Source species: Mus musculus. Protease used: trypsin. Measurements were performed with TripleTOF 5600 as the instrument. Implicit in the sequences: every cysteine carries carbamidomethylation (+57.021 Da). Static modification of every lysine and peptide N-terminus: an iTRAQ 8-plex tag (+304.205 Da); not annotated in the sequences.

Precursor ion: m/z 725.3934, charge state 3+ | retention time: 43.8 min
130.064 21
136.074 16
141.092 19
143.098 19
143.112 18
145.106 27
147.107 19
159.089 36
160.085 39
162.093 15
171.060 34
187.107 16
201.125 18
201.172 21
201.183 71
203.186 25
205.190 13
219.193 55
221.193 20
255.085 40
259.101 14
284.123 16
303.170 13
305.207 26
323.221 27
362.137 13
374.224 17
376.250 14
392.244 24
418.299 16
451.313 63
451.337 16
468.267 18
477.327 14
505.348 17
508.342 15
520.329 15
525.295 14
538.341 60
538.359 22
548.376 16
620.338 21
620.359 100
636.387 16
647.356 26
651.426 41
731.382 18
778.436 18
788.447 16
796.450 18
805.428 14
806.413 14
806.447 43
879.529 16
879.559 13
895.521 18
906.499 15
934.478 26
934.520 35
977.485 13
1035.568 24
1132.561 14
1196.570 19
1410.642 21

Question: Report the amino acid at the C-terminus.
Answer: K, lysine.

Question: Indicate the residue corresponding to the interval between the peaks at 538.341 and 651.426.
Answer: Between the peaks lies a gap of 113.085, matching leucine or isoleucine (L/I), for which the residue mass is 113.084.

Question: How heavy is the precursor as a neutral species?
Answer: M = (m/z − 1.00728) × 3 = 2173.158 Da.

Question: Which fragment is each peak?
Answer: y1+ +K 451.313, y2+ +S 538.341, y3+ +L 651.426, y5+ +DL 879.559, b1+ +S 392.244, b3+ +LD 620.359, b4+ +W 806.447, b5+ +Q 934.478, b7+ +M(ox)D 1196.570, b9+ +VD 1410.642, y2-H2O+ 520.329, a2+ 477.327, a4+ 778.436, a5+ 906.499, M(ox)DV internal 362.137, immonium W 159.089

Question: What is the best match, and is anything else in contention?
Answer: {"SLDWQM(ox)DVDLLSK": 0.99}

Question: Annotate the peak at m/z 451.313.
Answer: m/z 451.313 is assigned as y1+, that is, the last residue (K), charge 1+.